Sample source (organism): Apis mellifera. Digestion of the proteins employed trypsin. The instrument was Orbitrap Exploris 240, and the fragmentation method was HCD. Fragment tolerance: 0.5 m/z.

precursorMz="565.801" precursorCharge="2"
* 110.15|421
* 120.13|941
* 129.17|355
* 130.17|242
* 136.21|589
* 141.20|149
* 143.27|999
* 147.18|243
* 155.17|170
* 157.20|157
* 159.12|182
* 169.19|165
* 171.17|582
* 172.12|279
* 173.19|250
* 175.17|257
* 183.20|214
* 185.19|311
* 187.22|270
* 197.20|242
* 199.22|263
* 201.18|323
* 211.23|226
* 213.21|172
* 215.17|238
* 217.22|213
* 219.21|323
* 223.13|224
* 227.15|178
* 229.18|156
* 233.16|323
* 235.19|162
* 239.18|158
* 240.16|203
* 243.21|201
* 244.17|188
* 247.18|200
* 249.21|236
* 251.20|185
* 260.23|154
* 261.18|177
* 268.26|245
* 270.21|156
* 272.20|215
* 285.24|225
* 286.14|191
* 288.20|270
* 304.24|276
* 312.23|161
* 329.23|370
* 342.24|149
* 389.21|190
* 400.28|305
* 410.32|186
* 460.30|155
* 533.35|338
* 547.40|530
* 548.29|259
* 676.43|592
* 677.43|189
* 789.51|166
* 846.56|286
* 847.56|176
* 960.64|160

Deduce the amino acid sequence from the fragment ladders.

Since the precursor at m/z 565.801 has charge 2+, its neutral mass is 1129.587 Da.

For the y series, read from the C-terminus and start from water plus a proton (19.018):
y2 272.20: +253.18 = a gap that could be P + R
y3 329.23: +57.03 = G
y4 400.28: +71.05 = A
y5 547.40: +147.12 = F
y6 676.43: +129.03 = E
y7 789.51: +113.08 = L/I
y8 846.56: +57.05 = G
y9 960.64: +114.08 = N
Intact peptide (MH+) less the final y ion: 169.95 = a gap that could be A + V, or G + L/I

b ladder, starting at 1.007 for a proton, read from the N-terminus:
b2 171.17: +170.16 = a gap that could be A + V, or G + L/I
b3 285.24: +114.07 = N
b4 342.24: +57.00 = G

So far the sequence reads {170.16}NGLEFAG{253.18}, with masses in place of the unread parts. Mass does not tell L from I, so L stands for either.

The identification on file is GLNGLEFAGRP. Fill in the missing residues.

170.16 = GL (calculated 170.106)
253.18 = RP (calculated 253.154)
The whole peptide comes to 1129.588 Da, against 1129.587 measured.

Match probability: 0.99
Peak identities:
- y2, 272.20
- y3, 329.23
- y4, 400.28
- y5, 547.40
- y6, 676.43
- y7, 789.51
- y8, 846.56
- y9, 960.64
- b2, 171.17
- b3, 285.24
- b4, 342.24
- y3-NH3, 312.23
- b3-NH3, 268.26
- a2, 143.27
- imm F, 120.13
- y5 13C, 548.29
- y6 13C, 677.43
- y8 13C, 847.56